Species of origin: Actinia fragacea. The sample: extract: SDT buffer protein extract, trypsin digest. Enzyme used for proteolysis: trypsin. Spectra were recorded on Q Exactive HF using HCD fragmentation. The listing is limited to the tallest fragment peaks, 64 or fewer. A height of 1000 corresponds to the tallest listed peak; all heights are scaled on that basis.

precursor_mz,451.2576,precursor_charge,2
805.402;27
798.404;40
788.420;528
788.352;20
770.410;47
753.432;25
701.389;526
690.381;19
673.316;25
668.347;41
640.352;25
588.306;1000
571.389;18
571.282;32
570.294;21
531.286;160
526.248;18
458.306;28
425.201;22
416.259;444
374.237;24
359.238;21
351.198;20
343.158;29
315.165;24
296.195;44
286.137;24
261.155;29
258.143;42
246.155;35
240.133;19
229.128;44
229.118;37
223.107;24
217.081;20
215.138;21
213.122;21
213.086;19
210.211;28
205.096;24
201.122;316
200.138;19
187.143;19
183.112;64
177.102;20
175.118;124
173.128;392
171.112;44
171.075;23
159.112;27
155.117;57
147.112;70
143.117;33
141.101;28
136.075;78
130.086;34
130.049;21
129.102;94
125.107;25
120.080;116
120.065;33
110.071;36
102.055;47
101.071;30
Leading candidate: LSIGDGIAR, firm
Calculated monoisotopic mass: 900.5029 Da; Mass error: -2.5 ppm; Cleavages seen: 8 of 8; Measured neutral mass: 900.501 Da
Interpreted peaks:
805.402;27 ?
798.404;40 ?
788.420;528 y8
788.352;20 ?
770.410;47 y8-18
753.432;25 ?
701.389;526 y7
690.381;19 ?
673.316;25 ?
668.347;41 ?
640.352;25 ?
588.306;1000 y6
571.389;18 ?
571.282;32 y6-17
570.294;21 y6-18
531.286;160 y5
526.248;18 ?
458.306;28 ?
425.201;22 ?
416.259;444 y4
374.237;24 ?
359.238;21 y3
351.198;20 y7(2+)
343.158;29 int(IGDG)
315.165;24 ?
296.195;44 b3-18
286.137;24 int(IGD)
261.155;29 ?
258.143;42 int(SIG)
246.155;35 y2
240.133;19 int(SIG-18)
229.128;44 y2-17
229.118;37 ?
223.107;24 ?
217.081;20 ?
215.138;21 ?
213.122;21 ?
213.086;19 ?
210.211;28 ?
205.096;24 ?
201.122;316 b2
200.138;19 ?
187.143;19 ?
183.112;64 b2-18
177.102;20 ?
175.118;124 y1
173.128;392 a2
171.112;44 int(IG)
171.075;23 ?
159.112;27 ?
155.117;57 ?
147.112;70 ?
143.117;33 int(IG-28)
141.101;28 ?
136.075;78 ?
130.086;34 ?
130.049;21 ?
129.102;94 ?
125.107;25 ?
120.080;116 ?
120.065;33 ?
110.071;36 ?
102.055;47 ?
101.071;30 ?